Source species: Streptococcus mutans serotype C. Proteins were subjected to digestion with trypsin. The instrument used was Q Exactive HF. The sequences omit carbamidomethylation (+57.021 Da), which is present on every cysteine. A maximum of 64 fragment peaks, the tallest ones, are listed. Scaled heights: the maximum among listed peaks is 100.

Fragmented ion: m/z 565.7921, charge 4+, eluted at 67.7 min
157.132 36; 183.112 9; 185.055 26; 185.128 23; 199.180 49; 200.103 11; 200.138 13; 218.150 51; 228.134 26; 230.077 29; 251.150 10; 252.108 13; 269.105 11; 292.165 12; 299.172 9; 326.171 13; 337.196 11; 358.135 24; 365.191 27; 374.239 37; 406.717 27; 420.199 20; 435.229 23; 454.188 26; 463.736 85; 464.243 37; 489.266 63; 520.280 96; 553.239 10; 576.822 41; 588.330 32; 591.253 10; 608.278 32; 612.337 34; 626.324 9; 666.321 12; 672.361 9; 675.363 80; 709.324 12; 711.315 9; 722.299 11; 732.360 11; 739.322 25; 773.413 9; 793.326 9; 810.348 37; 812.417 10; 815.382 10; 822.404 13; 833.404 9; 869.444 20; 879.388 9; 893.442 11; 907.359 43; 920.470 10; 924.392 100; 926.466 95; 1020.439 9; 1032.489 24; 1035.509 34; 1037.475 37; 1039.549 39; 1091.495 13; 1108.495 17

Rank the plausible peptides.
1) DNQIHMANLAIIGGHSVN[Deamidated]GVAK - 99%

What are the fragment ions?
218.15,y2
374.24,y4
489.27,y5
588.33,y6
675.36,y7
812.42,y8
406.72,y8++
869.44,y9
435.23,y9++
926.47,y10
463.74,y10++
1039.55,y11
520.28,y11++
576.82,y12++
612.34,y13++
230.08,b2
358.14,b3
608.28,b5
739.32,b6
810.35,b7
924.39,b8
1037.48,b9
200.14,y2-H2O
454.19,b4-NH3
591.25,b5-NH3
722.30,b6-NH3
793.33,b7-NH3
907.36,b8-NH3
1020.44,b9-NH3
1091.50,b10-NH3
157.13,int(LA-CO)
185.13,int(LA)
228.13,int(NL)
251.15,int(IH)
252.11,int(GGH)
269.11,int(HM)
299.17,int(ANL)
365.19,int(IGGH)

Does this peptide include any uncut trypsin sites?
None present.

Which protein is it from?
Alpha-1,4 glucan phosphorylase (IGS65_001035, A0AAX1K3M9), residues 404 to 425.

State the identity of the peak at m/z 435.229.
The ion y9++ accounts for m/z 435.229: the last 9 residues (GHSVNGVAK), charge 2+.